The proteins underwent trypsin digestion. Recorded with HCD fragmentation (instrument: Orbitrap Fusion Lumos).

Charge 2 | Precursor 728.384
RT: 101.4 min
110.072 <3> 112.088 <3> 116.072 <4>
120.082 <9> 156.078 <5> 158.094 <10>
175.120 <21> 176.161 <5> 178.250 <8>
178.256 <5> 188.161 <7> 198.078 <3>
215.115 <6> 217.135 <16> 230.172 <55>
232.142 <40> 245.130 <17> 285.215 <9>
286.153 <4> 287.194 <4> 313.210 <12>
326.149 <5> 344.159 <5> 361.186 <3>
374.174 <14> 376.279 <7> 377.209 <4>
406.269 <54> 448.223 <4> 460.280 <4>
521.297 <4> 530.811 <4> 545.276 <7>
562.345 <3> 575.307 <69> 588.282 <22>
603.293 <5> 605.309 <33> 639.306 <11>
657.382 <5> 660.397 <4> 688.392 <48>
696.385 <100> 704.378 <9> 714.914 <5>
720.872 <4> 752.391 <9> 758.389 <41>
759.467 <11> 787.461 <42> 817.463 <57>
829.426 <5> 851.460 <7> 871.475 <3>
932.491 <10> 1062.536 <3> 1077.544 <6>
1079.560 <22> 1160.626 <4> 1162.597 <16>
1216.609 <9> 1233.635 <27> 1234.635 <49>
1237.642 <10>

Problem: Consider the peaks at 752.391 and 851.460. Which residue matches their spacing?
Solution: The observed gap, 99.069, agrees with the residue mass of valine (V), 99.068.

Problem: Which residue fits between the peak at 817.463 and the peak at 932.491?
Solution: The step is 115.028; aspartate (D) has residue mass 115.027 and matches it.

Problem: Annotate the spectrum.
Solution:
  112.088 Imm-R-17
  120.082 Imm-F
  158.094 y1-17
  175.120 y1
  215.115 y2-17
  230.172 cleaved tag
  232.142 y2
  344.159 y3-17
  361.186 y3
  374.174 internal-PFE
  377.209 b1
  460.280 b2-64
  575.307 b3-64
  588.282 y5-17
  605.309 y5
  639.306 b3
  688.392 b4-64
  696.385 precursor-64^2
  704.378 y6
  752.391 b4
  787.461 b5-64
  817.463 y7
  851.460 b5
  932.491 y8
  1062.536 y9-17
  1079.560 y9
  1160.626 b8-64

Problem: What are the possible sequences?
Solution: [TMT6plex]-M[Oxidation]FDLVPFEGR
P(correct): 99%

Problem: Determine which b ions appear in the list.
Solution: b1, b3, b4 and b5.